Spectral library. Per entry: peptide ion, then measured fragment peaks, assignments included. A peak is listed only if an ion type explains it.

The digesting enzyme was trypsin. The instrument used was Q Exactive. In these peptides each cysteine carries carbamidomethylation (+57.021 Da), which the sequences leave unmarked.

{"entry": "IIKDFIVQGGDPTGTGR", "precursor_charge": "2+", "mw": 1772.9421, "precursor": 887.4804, "masses": [199.180,256.128,376.187,470.300,588.308,730.457,817.379,829.525,945.440,1044.500,1157.579,1304.653,1305.649,1419.679,1547.784], "heights": [14.9,7.3,9.9,10.8,100.0,7.9,31.4,8.8,41.4,64.7,24.6,8.9,11.7,14.6,9.7], "ann": ["a2","PTG internal","DFI internal","b4","y6","b6","y9","b7","y10","y11","y12","y13","y13+i","y14","y15"]}
P(correct): 99%